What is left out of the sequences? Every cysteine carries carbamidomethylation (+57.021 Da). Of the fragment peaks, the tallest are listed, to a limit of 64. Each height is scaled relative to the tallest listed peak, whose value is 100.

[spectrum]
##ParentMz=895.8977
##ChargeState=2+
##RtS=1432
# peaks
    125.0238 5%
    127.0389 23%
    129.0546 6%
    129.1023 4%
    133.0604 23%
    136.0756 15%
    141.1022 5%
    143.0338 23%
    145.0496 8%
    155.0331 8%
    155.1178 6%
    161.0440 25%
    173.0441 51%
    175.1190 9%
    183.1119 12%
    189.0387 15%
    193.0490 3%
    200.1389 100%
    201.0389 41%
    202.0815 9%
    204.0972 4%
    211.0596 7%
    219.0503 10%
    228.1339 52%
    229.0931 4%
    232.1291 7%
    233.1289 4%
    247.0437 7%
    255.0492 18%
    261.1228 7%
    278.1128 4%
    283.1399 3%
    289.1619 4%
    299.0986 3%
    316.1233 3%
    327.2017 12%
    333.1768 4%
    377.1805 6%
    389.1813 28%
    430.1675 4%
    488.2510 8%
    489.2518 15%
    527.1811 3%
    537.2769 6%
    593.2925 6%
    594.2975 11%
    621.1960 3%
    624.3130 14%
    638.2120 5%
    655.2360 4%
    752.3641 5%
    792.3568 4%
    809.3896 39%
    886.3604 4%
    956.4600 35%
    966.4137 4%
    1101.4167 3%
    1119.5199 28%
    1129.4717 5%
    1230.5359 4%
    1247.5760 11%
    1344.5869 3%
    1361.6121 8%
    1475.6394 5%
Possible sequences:
1. NSNNNQYFGQSFTNR 0.99
Elemental formula: C75H107N25O27
Calculated mass: 1789.7768 Da
Matched intensity: 26%
Backbone bonds with an ion: 12 of 14
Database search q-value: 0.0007
Protein: Uncharacterized protein (PF3D7_0508900, Q8I414)
Protein's organism: Plasmodium falciparum
Observed mass: 1789.781 Da
Order taken from the database: N1-S2, F12-T13
Peak annotations:
- Imm-Y, 136.08
- y1, 175.12
- b2, 202.08
- y2, 289.16
- b3-NH3, 299.10
- b3, 316.12
- b4, 430.17
- b5-NH3, 527.18
- y4, 537.28
- y5, 624.31
- b6-NH3, 655.24
- y6, 752.36
- y7-NH3, 792.36
- y7, 809.39
- y8, 956.46
- y9, 1119.52
- y10-NH3, 1230.54
- y10, 1247.58
- y11-NH3, 1344.59
- y11, 1361.61

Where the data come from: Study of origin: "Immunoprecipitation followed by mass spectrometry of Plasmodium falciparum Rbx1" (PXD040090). Material from Plasmodium falciparum 3D7 was analysed. The sample: treatment: Myc-Trap immunoprecipitation; extract: anti-Myc immunoprecipitate eluate. Proteolysis: trypsin. The instrument was Q Exactive HF, and the fragmentation method was HCD.